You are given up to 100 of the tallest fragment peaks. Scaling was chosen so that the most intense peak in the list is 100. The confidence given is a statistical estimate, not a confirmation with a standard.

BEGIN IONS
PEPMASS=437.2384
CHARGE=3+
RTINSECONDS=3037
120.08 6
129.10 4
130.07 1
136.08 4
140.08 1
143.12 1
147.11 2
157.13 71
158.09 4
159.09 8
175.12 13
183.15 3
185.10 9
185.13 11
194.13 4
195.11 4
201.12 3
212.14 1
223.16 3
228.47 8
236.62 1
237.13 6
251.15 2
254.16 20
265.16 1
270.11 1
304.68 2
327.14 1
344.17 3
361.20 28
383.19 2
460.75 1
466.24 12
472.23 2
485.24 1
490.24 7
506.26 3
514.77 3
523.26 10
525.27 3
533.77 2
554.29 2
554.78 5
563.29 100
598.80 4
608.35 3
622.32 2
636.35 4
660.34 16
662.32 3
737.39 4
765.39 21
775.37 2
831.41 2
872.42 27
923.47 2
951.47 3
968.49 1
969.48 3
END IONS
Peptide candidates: {"AIPRPDGIEWR": "near certain, 99%"}
Modifications: none | Chemical formula: C59H92N18O16 | Error: -0.4 ppm | Share of listed intensity explained: 75% | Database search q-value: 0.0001 | Protein's organism: Homo sapiens | Neutral mass: 1308.693 Da | Residues whose order the peaks leave open: A1-I2, G7-I8
Peak annotations:
  175.12 y1
  361.20 y2
  490.24 y3
  660.34 y5
  775.37 y6
  872.42 y7
  514.77 y8^2
  563.29 y9^2
  185.13 b2
  158.09 y1-17
  344.17 y2-17
  472.23 y3-18
  236.62 y3-18^2
  506.26 y8-17^2
  554.29 y9-18^2
  554.78 y9-17^2
  157.13 a2
  254.16 int. PR
  270.11 int. PDG
  383.19 int. PDGI
  466.24 int. PRPD
  523.26 int. PRPDG
  636.35 int. PRPDGI
  159.09 immonium W

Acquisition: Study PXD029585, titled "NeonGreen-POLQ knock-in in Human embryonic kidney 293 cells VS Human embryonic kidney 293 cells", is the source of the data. The material is from Homo sapiens. Conditions of this sample: strain: HEK-293T; material: nuclear extract; extract: mNeonGreen-Trap immunoprecipitation. Digest: trypsin. Which instrument and fragmentation? Orbitrap Exploris 480 and HCD.